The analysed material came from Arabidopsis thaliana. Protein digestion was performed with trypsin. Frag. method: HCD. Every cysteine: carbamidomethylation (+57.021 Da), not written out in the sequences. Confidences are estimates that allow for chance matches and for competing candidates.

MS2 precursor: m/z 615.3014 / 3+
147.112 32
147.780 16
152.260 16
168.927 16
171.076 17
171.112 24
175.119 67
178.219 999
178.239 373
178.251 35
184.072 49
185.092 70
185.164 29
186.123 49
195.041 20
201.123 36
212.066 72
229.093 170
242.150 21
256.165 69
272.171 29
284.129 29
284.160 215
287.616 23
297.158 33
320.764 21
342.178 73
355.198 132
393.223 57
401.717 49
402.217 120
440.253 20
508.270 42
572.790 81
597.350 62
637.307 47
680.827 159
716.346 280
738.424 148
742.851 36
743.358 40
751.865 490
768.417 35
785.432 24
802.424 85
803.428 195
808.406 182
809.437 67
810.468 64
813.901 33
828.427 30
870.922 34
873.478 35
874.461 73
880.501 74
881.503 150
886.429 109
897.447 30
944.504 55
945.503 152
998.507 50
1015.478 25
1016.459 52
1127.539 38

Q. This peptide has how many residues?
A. 17 residues in total.

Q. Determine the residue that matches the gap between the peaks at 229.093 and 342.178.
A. Between the peaks lies a gap of 113.085, matching leucine or isoleucine (L/I), for which the residue mass is 113.084.

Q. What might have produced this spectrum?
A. NNLAASEETEGNPSVRR
Match probability: 0.99

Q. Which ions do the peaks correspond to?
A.
175.119  y1+
785.432  y7+
393.223  y7++
508.270  y9++
572.790  y10++
637.307  y11++
680.827  y12++
716.346  y13++
751.865  y14++
808.406  y15++
229.093  b2+
342.178  b3+
597.350  y5-NH3+
768.417  y7-NH3+
897.447  y8-NH3+
998.507  y9-NH3+
1127.539  y10-NH3+
743.358  y14-NH3++
212.066  b2-NH3+
256.165  int. LAA
284.160  int. PSV